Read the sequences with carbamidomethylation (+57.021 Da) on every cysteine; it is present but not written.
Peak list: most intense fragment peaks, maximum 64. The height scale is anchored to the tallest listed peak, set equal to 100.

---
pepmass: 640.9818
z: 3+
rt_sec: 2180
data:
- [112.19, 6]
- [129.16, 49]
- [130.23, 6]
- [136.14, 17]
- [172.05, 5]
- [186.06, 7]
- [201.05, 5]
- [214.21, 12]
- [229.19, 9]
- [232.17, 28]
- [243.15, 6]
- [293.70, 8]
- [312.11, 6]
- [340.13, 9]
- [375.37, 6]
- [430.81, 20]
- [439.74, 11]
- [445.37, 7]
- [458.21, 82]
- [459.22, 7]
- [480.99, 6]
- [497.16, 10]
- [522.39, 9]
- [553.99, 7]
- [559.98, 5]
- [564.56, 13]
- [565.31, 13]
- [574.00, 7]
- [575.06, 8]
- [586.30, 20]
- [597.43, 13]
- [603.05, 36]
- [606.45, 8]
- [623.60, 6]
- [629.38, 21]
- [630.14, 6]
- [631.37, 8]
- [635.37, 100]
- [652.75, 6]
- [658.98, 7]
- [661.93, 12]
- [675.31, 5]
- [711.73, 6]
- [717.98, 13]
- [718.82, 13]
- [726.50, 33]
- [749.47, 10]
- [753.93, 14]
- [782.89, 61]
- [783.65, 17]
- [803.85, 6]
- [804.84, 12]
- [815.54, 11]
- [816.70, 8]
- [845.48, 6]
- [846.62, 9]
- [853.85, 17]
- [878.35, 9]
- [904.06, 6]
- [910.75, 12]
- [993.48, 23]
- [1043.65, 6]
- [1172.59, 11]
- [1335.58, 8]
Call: NGGKLEESLDEYKPEGR
Probability correct: 99%
Other candidates: none found
Modified residues: none | Theoretical neutral mass: 1919.9225 Da | Explained intensity: 65% | Bond coverage: 14 of 16 | Protein: MxaD protein (mxaD, Q49142) | Location: 77-93 | Protein's organism: Methylorubrum extorquens | Observed mass: 1919.924 Da | Order taken from the database: P14-E15, G16-R17
Explained peaks: y2 (232.17) | y4 (458.21) | y5 (586.30) | y5^2+ (293.70) | y6 (749.47) | y6^2+ (375.37) | y7 (878.35) | y7^2+ (439.74) | y8 (993.48) | y8^2+ (497.16) | y9^2+ (553.99) | y10^2+ (597.43) | y11^2+ (661.93) | y12^2+ (726.50) | y13^2+ (782.89) | y14^3+ (565.31) | y16^2+ (904.06) | y16^3+ (603.05) | b2 (172.05) | b3 (229.19) | b8 (815.54) | b10 (1043.65) | b11 (1172.59) | b12 (1335.58) | b15^2+ (845.48) | y2-18 (214.21) | y11-18^2+ (652.75) | b4-17 (340.13) | a3 (201.05) | b10^2+ or y13^3+ (522.39) | parent-18^3+ (635.37) | immonium Y (136.14) | y4 M+1 (459.22)

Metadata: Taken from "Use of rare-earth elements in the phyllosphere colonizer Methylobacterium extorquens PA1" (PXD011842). Sample origin: Methylorubrum extorquens PA1. The proteins underwent trypsin digestion. Tandem mass spectra were obtained on Orbitrap Fusion by means of HCD fragmentation. Fragment m/z values are accurate only to about 0.5.